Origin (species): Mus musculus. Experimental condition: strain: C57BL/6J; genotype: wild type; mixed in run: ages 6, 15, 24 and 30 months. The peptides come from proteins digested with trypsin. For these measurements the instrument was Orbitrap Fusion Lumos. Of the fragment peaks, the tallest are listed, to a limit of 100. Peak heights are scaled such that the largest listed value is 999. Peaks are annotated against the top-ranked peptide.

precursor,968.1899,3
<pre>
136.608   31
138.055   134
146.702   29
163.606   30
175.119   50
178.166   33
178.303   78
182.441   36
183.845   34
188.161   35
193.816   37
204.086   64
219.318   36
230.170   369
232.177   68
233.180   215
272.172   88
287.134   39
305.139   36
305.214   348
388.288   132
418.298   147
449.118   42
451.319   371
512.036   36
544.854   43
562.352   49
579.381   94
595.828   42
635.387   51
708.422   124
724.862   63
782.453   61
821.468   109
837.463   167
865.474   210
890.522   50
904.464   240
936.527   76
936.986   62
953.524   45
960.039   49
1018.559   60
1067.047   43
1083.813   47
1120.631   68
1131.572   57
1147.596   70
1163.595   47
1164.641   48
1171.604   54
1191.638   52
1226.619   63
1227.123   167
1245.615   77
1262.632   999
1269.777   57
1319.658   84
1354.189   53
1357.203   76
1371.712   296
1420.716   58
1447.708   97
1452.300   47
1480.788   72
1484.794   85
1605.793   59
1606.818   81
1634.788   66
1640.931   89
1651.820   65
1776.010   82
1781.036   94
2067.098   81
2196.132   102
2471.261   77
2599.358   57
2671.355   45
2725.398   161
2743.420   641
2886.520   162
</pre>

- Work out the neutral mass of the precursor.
  2901.548 Da = 3 × (m/z − 1.00728).

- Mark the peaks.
  305.214 intact tag; 418.298 b1; 451.319 y1; 562.352 y2-NH3; 579.381 y2; 635.387 y5^2; 708.422 y3; 837.463 y4; 1018.559 b5; 1147.596 b6; 1226.619 b14^2; 1227.123 b14^2 M+1; 1245.615 b7-NH3; 1262.632 b7; 1269.777 y5; 1319.658 b8; 1447.708 b9; 1640.931 y8

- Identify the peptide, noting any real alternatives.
  (tmtpro)-LWREEEDGQWK(tmtpro)EEQK(tmtpro) (99%)